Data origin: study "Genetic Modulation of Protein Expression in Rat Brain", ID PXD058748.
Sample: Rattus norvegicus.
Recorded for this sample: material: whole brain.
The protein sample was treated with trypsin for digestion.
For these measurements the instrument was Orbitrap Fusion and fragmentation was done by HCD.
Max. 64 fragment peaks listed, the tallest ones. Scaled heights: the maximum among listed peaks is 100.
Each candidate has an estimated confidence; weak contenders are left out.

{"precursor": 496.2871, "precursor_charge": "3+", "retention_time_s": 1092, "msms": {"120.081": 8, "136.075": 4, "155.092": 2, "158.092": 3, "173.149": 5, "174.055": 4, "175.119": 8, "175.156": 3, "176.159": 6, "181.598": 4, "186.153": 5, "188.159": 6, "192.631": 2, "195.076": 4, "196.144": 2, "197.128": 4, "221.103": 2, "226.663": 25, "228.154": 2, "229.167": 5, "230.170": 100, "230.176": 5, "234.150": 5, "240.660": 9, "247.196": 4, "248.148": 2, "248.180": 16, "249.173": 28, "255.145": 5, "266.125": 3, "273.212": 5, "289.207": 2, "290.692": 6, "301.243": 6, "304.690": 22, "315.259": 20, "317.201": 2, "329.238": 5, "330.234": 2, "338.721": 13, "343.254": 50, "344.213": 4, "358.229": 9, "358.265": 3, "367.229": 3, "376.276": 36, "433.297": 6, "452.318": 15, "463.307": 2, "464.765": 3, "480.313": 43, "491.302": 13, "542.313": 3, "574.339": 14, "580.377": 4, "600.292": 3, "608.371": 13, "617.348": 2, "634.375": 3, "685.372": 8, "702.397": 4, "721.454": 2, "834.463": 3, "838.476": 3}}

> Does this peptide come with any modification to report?
Yes; a TMT 6/10/11-plex tag on the N-terminus, oxidation on M6 and a TMT 6/10/11-plex tag on K8.

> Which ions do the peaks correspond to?
376.28 y1, 491.30 y2, 343.25 b1, 480.31 b2, 240.66 b2^2+, 608.37 b3, 304.69 b3^2+, 721.45 b4, 358.27 y1-18, 574.34 y3-64, 702.40 y4-64, 315.26 a1, 452.32 a2, 580.38 a3, 230.17 tag ion

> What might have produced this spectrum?
(tmt)-LHQLQM(ox)DK(tmt) [98%]

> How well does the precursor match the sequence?
With a calculated m/z of 496.2866, the error comes to +1.0 ppm.

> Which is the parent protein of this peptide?
Spectrin repeat containing nuclear envelope protein 1 (Syne1, A0ABK0LEP2), residues 6905 to 6912; it is shared, with other genes numbering 1.

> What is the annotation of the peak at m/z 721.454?
The m/z 721.454 peak is b4, meaning the first 4 residues (LHQL), charge 1+.